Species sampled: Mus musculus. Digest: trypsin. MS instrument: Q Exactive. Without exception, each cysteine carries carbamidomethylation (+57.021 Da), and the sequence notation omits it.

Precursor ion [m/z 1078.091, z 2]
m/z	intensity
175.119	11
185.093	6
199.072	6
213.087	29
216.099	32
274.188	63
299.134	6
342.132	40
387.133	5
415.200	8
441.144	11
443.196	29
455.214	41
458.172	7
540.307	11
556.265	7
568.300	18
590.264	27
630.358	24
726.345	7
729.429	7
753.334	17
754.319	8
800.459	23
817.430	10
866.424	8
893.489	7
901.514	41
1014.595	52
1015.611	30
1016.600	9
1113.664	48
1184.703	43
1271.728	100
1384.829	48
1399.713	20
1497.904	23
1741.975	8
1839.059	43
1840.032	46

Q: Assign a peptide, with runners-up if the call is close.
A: NTTPDELLSAVLTAVLQDVR
Confidence: 99%

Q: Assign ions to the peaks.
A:
ion	m/z
y1	175.119
PD-CO internal	185.093
b2-NH3	199.072
PD internal	213.087
b2	216.099
y2	274.188
b3-H2O	299.134
PDE internal	342.132
PDEL internal	455.214
PDELL internal	568.300
y5	630.358
y6	729.429
b7-H2O	753.334
b7-NH3	754.319
y7	800.459
b8-H2O	866.424
y8	901.514
y9	1014.595
y10	1113.664
y11	1184.703
y12	1271.728
y13	1384.829
y14	1497.904
y16	1741.975

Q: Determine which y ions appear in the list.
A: y1, y2, y5, y6, y7, y8, y9, y10, y11, y12, y13, y14 and y16.